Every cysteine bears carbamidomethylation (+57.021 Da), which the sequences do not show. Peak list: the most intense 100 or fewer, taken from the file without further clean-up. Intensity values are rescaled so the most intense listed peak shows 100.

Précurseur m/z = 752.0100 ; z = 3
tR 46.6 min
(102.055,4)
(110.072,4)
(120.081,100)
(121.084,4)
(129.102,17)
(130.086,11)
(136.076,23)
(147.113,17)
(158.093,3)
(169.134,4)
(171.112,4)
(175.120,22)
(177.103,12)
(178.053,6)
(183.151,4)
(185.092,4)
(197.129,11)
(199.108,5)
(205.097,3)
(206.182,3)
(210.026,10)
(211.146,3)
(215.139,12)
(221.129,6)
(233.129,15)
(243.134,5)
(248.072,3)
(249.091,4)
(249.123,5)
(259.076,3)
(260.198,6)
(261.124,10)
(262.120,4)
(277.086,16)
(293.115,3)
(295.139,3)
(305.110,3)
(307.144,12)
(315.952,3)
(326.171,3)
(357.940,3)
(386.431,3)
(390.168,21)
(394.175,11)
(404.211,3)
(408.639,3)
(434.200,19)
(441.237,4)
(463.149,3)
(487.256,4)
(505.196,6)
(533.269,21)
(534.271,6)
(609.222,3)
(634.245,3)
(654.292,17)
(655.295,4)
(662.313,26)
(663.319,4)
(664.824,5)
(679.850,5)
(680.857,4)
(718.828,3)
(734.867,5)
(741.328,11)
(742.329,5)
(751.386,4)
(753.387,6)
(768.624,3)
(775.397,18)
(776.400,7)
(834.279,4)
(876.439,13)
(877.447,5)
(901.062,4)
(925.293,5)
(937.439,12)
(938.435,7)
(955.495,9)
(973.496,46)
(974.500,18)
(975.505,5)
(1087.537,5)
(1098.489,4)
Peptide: M(+15.99)ELDEDGLTFNPTLEVGSDR
Probability: 99%
Mods: oxidation on M1 | Precursor mass error: -1.1 ppm | Explained intensity: 59% | Bonds covered: 12 of 19
Fragment annotation: imm E at 102.06 | imm F at 120.08 | imm F isotope at 121.08 | y1-NH3 at 158.09 | internal GL at 171.11 | y1 at 175.12 | internal LT-H2O at 197.13 | internal PT at 199.11 | internal LT at 215.14 | internal TF-CO at 221.13 | internal EL at 243.13 | a2 at 249.09 | internal TF at 249.12 | b2-H2O at 259.08 | internal FN at 262.12 | b2 at 277.09 | b3-CH4SO at 326.17 | b3 at 390.17 | y4 at 434.20 | internal PTLE at 441.24 | y9^2+ at 487.26 | b4 at 505.20 | y5 at 533.27 | y5 isotope at 534.27 | b5 at 634.25 | y6 at 662.31 | y6 isotope at 663.32 | y7 at 775.40 | y7 isotope at 776.40 | y8 at 876.44 | y8 isotope at 877.45 | y9-H2O at 955.50 | y9 at 973.50 | y9 isotope at 974.50 | y9 2nd isotope at 975.51 | y10 at 1087.54

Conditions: This one is from Homo sapiens. The proteins underwent trypsin digestion. Peptides were fragmented with HCD.